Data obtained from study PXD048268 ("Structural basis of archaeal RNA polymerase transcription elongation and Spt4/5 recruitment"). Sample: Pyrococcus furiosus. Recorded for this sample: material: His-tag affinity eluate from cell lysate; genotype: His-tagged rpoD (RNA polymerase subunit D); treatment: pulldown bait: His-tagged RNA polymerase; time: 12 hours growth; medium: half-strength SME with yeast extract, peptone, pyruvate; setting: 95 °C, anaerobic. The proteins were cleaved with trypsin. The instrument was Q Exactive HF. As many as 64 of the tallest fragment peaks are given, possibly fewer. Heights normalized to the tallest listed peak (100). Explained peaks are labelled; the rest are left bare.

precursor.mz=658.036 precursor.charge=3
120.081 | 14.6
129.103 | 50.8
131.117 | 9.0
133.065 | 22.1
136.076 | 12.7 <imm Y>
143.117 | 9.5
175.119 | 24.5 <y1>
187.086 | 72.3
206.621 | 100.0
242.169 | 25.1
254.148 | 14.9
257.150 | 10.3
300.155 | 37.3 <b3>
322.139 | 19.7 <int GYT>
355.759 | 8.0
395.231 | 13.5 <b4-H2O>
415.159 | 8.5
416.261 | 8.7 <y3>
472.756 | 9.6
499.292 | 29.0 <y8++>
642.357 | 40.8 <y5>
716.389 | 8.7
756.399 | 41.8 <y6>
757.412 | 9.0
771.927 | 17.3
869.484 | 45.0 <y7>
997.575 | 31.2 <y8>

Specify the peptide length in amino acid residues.
It contains 17 residues.

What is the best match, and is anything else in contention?
EGIIQGYTIKLNPELQR
Posterior probability: 0.99